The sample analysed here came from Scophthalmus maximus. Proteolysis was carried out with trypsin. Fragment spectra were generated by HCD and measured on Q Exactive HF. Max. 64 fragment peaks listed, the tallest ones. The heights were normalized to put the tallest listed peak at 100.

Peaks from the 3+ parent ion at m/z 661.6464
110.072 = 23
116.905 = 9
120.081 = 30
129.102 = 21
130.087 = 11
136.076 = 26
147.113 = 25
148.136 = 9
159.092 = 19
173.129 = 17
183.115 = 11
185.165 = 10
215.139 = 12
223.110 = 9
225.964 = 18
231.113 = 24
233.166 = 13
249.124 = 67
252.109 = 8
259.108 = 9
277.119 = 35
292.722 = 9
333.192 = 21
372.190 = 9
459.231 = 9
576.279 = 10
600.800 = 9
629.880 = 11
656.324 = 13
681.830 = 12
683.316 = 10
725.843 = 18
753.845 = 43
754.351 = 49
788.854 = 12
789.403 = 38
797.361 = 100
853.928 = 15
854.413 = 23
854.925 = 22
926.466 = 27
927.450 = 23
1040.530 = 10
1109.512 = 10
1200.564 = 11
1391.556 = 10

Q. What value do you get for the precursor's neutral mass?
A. 1981.917 Da, which is the difference m/z − 1.00728 multiplied by 3.

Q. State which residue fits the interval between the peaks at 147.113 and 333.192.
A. The gap amounts to 186.079; the matching residue is tryptophan (W) at residue mass 186.079.

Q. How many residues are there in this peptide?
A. The peptide has 17 residues.

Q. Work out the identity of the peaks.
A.
147.113  y1
333.192  y2
789.403  y7
926.466  y8
681.830  y11²⁺
753.845  y13²⁺
797.361  y14²⁺
927.450  y16²⁺
277.119  b2
129.102  y1-H2O
130.087  y1-NH3
788.854  y14-NH3²⁺
259.108  b2-H2O
372.190  b3-H2O
459.231  b4-H2O
249.124  a2
252.109  int. HGG
110.072  imm H
120.081  imm F
136.076  imm Y
159.092  imm W
754.351  y13²⁺ M+1

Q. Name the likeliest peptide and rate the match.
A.
1. EFLSGSYC[+57.0215]LHGGVGWWK (confident)

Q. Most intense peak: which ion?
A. That peak, m/z 797.361, is y14²⁺: the last 14 residues (SGSYCLHGGVGWWK), charge 2+.

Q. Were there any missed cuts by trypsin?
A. Zero.

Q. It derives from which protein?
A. Endoplasmic reticulum lectin (ERLEC1, A0A8D3A4H9), residues 486 to 502; the same sequence is also encoded elsewhere (other genes: 2).